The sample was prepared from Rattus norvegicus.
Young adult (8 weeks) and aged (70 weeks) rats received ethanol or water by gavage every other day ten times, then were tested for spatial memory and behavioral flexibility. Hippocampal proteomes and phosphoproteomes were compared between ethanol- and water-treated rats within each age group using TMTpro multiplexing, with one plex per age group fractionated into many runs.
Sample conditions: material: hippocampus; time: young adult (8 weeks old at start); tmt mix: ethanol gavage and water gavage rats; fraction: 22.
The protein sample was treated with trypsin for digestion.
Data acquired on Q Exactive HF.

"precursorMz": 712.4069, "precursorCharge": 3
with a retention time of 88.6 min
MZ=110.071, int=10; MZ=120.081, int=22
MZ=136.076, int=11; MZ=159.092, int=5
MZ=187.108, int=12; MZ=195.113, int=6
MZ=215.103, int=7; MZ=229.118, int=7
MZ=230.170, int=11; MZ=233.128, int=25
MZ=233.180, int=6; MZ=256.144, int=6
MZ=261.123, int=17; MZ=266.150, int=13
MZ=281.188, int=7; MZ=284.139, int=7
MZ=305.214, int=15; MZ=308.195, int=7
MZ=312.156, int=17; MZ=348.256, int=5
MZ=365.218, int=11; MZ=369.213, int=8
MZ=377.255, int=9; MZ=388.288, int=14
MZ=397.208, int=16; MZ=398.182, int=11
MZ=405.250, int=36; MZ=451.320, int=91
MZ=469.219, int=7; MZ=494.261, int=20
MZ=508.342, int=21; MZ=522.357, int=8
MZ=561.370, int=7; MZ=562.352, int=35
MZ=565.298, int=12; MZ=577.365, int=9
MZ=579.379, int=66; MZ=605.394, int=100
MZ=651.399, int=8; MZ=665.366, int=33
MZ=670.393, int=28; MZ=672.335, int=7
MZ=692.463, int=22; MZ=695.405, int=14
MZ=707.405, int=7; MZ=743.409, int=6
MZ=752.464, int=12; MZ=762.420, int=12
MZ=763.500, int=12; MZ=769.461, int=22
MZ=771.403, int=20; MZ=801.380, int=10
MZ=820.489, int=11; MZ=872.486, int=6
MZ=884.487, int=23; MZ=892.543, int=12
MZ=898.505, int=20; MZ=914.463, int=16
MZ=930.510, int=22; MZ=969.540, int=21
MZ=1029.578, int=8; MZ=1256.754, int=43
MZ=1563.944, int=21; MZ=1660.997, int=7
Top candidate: DVPYPPPLPPAVEAIQK[TMTpro], high, 99%
Modified residues: a TMTpro tag on K17
Calculated mass: 2134.1999 Da
Precursor mass error: -0.5 ppm
Share of listed intensity explained: 47%
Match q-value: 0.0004
Order taken from the database: D1-V2, P6-L8, P9-V12
Matched peaks: 451.32 -> y1; 579.38 -> y2; 692.46 -> y3; 763.50 -> y4; 892.54 -> y5; 1256.75 -> y9; 1563.94 -> y12; 1661.00 -> y13; 215.10 -> b2; 312.16 -> b3; 561.37 -> y2-H2O; 562.35 -> y2-NH3; 187.11 -> a2; 266.15 -> internal PPA; 308.20 -> internal PPL; 365.22 -> internal PPAV; 397.21 -> internal PAVE; 405.25 -> internal PPPL; 494.26 -> internal PPAVE; 565.30 -> internal PPAVEA; 665.37 -> internal PYPPPL; 136.08 -> Y immonium; 305.21 -> intact tag